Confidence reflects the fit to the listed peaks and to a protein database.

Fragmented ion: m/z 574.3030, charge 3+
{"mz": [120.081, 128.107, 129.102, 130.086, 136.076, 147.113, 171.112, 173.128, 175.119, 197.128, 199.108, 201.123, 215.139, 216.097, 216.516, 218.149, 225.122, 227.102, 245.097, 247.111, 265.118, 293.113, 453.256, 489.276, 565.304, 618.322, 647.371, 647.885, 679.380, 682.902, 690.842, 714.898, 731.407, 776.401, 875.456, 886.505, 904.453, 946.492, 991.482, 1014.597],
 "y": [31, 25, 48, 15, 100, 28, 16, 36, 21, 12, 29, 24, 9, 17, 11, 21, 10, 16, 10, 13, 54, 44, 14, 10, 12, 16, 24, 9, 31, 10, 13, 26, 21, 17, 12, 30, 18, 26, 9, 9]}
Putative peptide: YEAPM(+15.99)VKPLNTLSNK
Confidence: 90%
Not ruled out: n/a
Elemental formula: C76H125N19O24S
Calculated mass: 1719.8866 Da
Backbone bonds with an ion: 5 of 14
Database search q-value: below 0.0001
Order not fixed by the main ion series: Y1-E2, P4-V6, P8-N14
Ion assignments: 129.102 = y1-H2O+; 130.086 = y1-NH3+; 136.076 = imm(Y); 147.113 = y1+; 265.118 = a2+; 293.113 = b2+; 453.256 = y12+++; 679.380 = y12++; 682.902 = y13-CH4SO++; 714.898 = y13++; 886.505 = y8+; 1014.597 = y9+

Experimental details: Sample: Mus musculus. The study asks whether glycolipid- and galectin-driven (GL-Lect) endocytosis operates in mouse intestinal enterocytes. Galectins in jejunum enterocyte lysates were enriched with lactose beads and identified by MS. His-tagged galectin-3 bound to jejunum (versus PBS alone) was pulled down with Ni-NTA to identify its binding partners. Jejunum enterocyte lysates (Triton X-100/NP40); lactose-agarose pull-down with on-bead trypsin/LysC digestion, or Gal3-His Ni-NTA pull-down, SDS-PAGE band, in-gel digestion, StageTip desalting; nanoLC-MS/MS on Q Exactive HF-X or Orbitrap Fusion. Conditions of this sample: strain: C57BL/6; material: jejunum enterocytes. Protease for the digest: trypsin. Dissociation method: HCD.